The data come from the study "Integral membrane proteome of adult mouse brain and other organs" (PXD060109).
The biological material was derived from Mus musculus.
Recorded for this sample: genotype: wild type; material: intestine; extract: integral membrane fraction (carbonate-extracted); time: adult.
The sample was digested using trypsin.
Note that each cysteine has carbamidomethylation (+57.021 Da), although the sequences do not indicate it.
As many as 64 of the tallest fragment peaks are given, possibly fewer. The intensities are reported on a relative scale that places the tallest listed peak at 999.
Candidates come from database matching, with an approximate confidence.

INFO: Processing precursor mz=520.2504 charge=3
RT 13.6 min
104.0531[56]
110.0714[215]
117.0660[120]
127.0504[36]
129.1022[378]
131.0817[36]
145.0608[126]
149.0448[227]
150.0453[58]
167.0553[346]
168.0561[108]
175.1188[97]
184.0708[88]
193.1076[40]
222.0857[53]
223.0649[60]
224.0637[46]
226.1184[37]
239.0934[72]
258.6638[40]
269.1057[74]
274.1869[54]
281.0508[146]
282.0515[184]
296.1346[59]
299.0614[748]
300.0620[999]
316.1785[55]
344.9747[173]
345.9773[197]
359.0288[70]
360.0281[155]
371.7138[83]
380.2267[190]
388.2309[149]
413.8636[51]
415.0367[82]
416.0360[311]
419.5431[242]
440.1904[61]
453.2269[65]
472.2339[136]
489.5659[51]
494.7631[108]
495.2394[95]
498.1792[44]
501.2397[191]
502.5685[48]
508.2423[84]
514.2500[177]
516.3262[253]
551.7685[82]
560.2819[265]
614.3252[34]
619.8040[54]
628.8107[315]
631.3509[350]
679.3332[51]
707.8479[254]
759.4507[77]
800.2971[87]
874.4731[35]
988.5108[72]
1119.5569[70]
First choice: GSGTHMNDKDKNVR [high, 99%]
PTMs: none
Elemental formula: C61H103N23O23S
Calculated mass: 1557.7318 Da
Intensity explained: 45%
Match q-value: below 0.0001
Neutral mass: 1557.729 Da
Marked peaks: 631.3509 is y5; 628.8107 is y10++; 560.2819 is y9++; 707.8479 is y12++; 516.3262 is y4; 110.0714 is H immonium; 501.2397 is y13+++; 380.2267 is y6++; 514.2500 is parent-H2O+++; 388.2309 is y3; 472.2339 is y12+++; 145.0608 is b2; 117.0660 is a2; 494.7631 is y8++; 175.1188 is y1; 184.0708 is b3-H2O; 800.2971 is b8; 371.7138 is y6-NH3++; 551.7685 is y9-NH3++; 759.4507 is y6; 988.5108 is y8; 1119.5569 is y9; 453.2269 is y11+++; 440.1904 is b5; 296.1346 is int. GTH; 104.0531 is M immonium; 316.1785 is y5++; 619.8040 is y10-H2O++; 274.1869 is y2; 679.3332 is y11++; 498.1792 is int. HMND; 258.6638 is y4++; 127.0504 is b2-H2O; 874.4731 is y7; 614.3252 is y5-NH3